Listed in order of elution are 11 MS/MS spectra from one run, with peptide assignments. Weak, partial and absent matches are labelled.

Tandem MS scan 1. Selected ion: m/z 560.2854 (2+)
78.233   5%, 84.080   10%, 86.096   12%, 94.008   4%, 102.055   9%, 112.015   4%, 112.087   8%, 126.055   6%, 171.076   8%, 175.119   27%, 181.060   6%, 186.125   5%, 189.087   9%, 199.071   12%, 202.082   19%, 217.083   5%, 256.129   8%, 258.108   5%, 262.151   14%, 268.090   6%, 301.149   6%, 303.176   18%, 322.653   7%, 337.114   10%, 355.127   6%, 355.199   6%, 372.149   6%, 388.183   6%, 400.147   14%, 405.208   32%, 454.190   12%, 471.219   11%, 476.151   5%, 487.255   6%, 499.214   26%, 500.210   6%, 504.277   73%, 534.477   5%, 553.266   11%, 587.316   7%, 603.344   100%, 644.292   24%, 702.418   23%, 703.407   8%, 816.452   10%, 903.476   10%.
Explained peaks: 175.119 y1 | 405.208 y3 | 504.277 y4 | 603.344 y5 | 702.418 y6 | 816.452 y7 | 903.476 y8 | 217.083 b2 | 388.183 y3-NH3 | 487.255 y4-NH3 | 199.071 b2-H2O | 400.147 b4-H2O | 499.214 b5-H2O | 102.055 a1 | 189.087 a2 | 202.082 internal SN | 301.149 internal SNV | 112.087 Imm-R-NH3
Assignment: ESSNVVVTER (very strong)

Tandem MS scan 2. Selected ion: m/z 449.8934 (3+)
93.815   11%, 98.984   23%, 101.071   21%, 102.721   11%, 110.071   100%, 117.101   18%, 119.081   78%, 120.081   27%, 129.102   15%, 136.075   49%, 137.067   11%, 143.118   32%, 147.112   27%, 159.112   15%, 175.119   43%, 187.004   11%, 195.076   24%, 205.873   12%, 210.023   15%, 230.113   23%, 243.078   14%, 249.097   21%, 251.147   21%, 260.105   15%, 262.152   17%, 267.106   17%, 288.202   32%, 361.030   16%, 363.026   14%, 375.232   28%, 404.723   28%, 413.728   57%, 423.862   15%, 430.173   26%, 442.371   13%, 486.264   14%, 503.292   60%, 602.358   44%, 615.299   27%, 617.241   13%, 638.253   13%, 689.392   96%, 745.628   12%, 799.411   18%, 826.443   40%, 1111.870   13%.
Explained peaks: 175.119 y1 | 262.152 y2 | 375.232 y3 | 503.292 y4 | 602.358 y5 | 689.392 y6 | 826.443 y7 | 413.728 y7^2 | 230.113 b2 | 486.264 y4-NH3 | 404.723 y7-H2O^2 | 615.299 y10-NH3^2 | 249.097 internal EH-H2O | 267.106 internal EH | 430.173 internal YEH | 101.071 Imm-Q | 110.071 Imm-H | 136.075 Imm-Y
Assignment: TQYEHSVQISR (very strong)

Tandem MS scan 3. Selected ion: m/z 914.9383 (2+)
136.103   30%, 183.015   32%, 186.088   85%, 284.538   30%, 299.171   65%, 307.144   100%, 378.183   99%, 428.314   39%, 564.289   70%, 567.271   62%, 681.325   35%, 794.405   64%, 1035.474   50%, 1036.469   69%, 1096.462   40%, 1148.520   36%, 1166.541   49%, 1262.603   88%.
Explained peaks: 307.144 y2 | 378.183 y3 | 564.289 y5 | 1035.474 y10 | 1262.603 y12 | 186.088 b2 | 299.171 b3 | 567.271 b5 | 681.325 b6 | 794.405 b7 | 1166.541 b11 | 1148.520 b11-H2O
Assignment: ANLMHNLGGEEVSVAC[Carbamidomethyl]K (very strong)

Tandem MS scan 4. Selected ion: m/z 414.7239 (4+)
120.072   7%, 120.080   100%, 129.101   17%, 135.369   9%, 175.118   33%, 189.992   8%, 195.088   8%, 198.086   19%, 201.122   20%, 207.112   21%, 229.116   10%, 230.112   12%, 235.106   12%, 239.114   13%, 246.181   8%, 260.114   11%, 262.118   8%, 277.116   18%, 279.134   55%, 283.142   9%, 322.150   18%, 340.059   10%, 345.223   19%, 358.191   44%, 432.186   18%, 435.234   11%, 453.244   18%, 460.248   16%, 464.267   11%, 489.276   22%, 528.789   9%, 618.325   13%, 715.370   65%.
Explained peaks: 175.118 y1 | 489.276 y4 | 618.325 y5 | 715.370 y6 | 358.191 y6^2 | 464.267 y8^2 | 528.789 y9^2 | 239.114 b2 | 453.244 b4 | 322.150 b3-H2O | 435.234 b4-H2O | 201.122 internal EV-CO | 229.116 internal EV | 277.116 internal FE | 120.080 Imm-F
Assignment: HTTIFEVLPEKADR (very strong)

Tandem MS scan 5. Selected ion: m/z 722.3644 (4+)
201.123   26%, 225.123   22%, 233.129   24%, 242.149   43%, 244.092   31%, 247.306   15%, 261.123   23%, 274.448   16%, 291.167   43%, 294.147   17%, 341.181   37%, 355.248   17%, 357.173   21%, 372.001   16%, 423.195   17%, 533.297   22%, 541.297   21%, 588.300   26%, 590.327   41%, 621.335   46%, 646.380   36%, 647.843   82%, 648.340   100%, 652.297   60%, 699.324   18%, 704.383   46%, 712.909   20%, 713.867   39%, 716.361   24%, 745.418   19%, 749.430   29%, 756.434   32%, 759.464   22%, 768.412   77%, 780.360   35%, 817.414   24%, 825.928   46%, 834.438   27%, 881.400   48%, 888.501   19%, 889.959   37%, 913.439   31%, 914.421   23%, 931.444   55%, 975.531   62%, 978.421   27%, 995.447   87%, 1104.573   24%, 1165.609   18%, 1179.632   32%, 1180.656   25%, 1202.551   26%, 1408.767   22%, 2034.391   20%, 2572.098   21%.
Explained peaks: 294.147 y2 | 423.195 y3 | 652.297 y5 | 780.360 y6 | 881.400 y7 | 995.447 y8 | 242.149 b2 | 621.335 b5 | 749.430 b6 | 1179.632 b10 | 590.327 b10^2 | 647.843 b11^2 | 704.383 b12^2 | 768.412 b13^2 | 825.928 b14^2 | 889.959 b15^2 | 588.300 y5-CH4SO | 716.361 y6-CH4SO | 931.444 y8-CH4SO | 978.421 y8-NH3 | 225.123 b2-NH3 | 817.414 b14-NH3^2 | 233.129 internal PY-CO | 244.092 internal QD | 261.123 internal PY | 648.340 b11^2 iso1
Assignment: LQEHLKPYAVDLQDQINTQTQEM[Oxidation]K (very strong)

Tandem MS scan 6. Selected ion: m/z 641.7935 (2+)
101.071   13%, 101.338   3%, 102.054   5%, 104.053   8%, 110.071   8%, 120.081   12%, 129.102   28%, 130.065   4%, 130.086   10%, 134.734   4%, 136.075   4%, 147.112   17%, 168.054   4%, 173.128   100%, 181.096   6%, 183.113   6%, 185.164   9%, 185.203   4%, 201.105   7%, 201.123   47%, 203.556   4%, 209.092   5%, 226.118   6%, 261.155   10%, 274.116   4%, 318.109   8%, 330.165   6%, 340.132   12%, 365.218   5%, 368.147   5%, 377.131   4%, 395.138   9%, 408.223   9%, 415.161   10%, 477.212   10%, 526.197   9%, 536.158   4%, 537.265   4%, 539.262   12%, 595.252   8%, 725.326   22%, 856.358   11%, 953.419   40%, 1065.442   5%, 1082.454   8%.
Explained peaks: 147.112 y1 | 261.155 y2 | 408.223 y3 | 539.262 y4 | 725.326 y6 | 856.358 y7 | 953.419 y8 | 477.212 y8^2 | 1082.454 y9 | 201.123 b2 | 330.165 b3 | 129.102 y1-H2O | 130.086 y1-NH3 | 1065.442 y9-NH3 | 183.113 b2-H2O | 173.128 a2 | 318.109 internal MGE | 415.161 internal EPMG | 102.054 Imm-E | 104.053 Imm-M | 120.081 Imm-F
Assignment: TVEPMGEMFNK (very strong)

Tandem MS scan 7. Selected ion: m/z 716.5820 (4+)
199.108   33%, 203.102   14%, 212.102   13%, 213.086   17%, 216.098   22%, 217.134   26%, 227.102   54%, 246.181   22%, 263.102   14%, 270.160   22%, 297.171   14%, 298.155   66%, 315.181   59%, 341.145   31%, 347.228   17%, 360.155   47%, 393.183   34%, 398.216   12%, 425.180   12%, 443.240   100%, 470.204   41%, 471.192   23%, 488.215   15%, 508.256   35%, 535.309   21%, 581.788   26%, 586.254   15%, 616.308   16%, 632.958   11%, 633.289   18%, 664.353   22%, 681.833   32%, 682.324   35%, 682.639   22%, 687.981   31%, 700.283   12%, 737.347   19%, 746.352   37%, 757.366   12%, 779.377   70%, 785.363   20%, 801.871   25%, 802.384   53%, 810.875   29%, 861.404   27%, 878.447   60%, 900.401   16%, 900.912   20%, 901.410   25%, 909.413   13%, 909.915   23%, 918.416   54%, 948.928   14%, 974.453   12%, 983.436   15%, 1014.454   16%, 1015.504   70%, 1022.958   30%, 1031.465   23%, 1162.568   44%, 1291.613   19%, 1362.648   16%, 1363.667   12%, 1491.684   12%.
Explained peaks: 246.181 y2 | 347.228 y3 | 535.309 y5 | 664.353 y6 | 779.377 y7 | 878.447 y8 | 1015.504 y9 | 508.256 y9^2 | 1162.568 y10 | 581.788 y10^2 | 1291.613 y11 | 1362.648 y12 | 681.833 y12^2 | 1491.684 y13 | 746.352 y13^2 | 810.875 y14^2 | 861.404 y15^2 | 918.416 y16^2 | 1031.465 y18^2 | 687.981 y18^3 | 315.181 b2 | 443.240 b3 | 802.384 b6 | 737.347 y13-H2O^2 | 801.871 y14-H2O^2 | 909.413 y16-H2O^2 | 909.915 y16-NH3^2 | 1022.958 y18-NH3^2 | 297.171 b2-H2O | 298.155 b2-NH3 | 785.363 b6-NH3 | 393.183 b6-NH3^2 | 199.108 internal PE-CO | 203.102 internal TT | 213.086 internal DP | 216.098 internal NT | 227.102 internal PE | 263.102 internal FD | 341.145 internal PEN | 360.155 internal PFD | 488.215 internal QPFD | 586.254 internal PFDPE
Assignment: WKQPFDPENTEEAEFHVDESTTVK (very strong)

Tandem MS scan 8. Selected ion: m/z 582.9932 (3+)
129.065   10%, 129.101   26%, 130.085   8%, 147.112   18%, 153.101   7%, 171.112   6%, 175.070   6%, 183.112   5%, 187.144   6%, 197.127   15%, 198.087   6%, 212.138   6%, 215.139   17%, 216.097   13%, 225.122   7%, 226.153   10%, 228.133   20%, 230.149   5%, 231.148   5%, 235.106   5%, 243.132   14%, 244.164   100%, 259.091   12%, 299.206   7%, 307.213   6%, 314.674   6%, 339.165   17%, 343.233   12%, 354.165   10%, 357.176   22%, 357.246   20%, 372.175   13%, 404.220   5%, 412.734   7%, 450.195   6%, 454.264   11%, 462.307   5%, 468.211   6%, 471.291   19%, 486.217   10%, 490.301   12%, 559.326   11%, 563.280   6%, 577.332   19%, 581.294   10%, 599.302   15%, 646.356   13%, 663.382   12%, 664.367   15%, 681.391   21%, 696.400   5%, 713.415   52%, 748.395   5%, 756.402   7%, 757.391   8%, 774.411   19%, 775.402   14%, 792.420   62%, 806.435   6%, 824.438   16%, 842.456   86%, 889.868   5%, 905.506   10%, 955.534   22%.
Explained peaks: 147.112 y1 | 244.164 y2 | 357.246 y3 | 471.291 y4 | 713.415 y6 | 842.456 y7 | 955.534 y8 | 230.149 b2 | 343.233 b3 | 490.301 b4 | 577.332 b5 | 664.367 b6 | 792.420 b7 | 905.506 b8 | 129.101 y1-H2O | 130.085 y1-NH3 | 226.153 y2-H2O | 454.264 y4-NH3 | 824.438 y7-H2O | 212.138 b2-H2O | 559.326 b5-H2O | 646.356 b6-H2O | 774.411 b7-H2O | 775.402 b7-NH3 | 462.307 a4 | 175.070 internal SS | 187.144 internal TL-CO | 197.127 internal TL-H2O | 198.087 internal SQ-H2O | 215.139 internal TL | 216.097 internal SQ | 225.122 internal IE-H2O | 228.133 internal LN | 235.106 internal FS | 243.132 internal IE | 259.091 internal EE | 339.165 internal ELN-H2O | 354.165 internal IEE-H2O | 357.176 internal ELN | 372.175 internal IEE | 450.195 internal FSSQ | 486.217 internal EELN
Assignment: KTLFSSQIEELNLPK (very strong)

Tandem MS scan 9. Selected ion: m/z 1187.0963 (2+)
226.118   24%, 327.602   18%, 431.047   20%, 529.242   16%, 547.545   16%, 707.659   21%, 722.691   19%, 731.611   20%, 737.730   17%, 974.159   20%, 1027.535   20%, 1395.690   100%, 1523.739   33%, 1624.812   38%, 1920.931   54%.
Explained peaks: 1395.690 y12 | 1523.739 y14 | 1624.812 y15 | 1920.931 y18 | 226.118 internal PQ
Assignment: VAGPQPAQTGAPQGSLGEYLFER (weak)

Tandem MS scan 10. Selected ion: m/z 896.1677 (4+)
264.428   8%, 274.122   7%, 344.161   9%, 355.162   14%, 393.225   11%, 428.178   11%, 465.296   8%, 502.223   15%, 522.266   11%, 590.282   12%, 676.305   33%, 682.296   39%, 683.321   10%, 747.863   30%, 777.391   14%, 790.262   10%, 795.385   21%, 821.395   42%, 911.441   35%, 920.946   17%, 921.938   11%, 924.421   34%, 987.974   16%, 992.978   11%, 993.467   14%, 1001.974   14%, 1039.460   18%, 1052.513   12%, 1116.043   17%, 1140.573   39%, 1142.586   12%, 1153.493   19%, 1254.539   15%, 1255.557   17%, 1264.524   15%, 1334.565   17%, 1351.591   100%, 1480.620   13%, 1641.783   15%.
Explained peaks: 393.225 y3 | 522.266 y4 | 682.296 y5 | 795.385 y6 | 924.421 y7 | 1039.460 y8 | 1153.493 y9 | 1254.539 y10 | 1351.591 y11 | 676.305 y11^2 | 1480.620 y12 | 993.467 y25^3 | 1140.573 b10 | 747.863 b13^2 | 1641.783 b14 | 821.395 b14^2 | 1001.974 b17^2 | 1116.043 b19^2 | 1334.565 y11-NH3 | 911.441 b16-H2O^2 | 992.978 b17-H2O^2 | 274.122 internal LC[Carbamidomethyl] | 355.162 internal PQE | 428.178 internal PTND | 590.282 internal PTYVE
Assignment: KLC[Carbamidomethyl]MAALSHQPQEFPTYVEPTNDEIC[Carbamidomethyl]EAFR (very strong)

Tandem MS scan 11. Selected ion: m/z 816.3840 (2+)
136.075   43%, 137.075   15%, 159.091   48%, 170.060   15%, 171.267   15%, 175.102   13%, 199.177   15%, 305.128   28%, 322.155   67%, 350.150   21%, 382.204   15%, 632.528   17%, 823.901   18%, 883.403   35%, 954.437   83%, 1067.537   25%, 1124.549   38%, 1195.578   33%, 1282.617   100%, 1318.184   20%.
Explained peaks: 883.403 y7 | 954.437 y8 | 1067.537 y9 | 1124.549 y10 | 1195.578 y11 | 1282.617 y12 | 350.150 b2 | 322.155 a2 | 136.075 Imm-Y | 159.091 Imm-W
Assignment: WYSAGLASNSSWFR (strong)

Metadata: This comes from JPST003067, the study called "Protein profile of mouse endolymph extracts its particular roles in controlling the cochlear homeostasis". Source species: Mus musculus. The study profiles the proteins of mouse cochlear endolymph and perilymph to infer their roles in cochlear homeostasis. Fluid from C57BL/6J mice was analysed by LC-MS/MS. Conditions of this sample: strain: C57BL/6J. Proteolysis was carried out with trypsin. The peptides were measured on Q Exactive.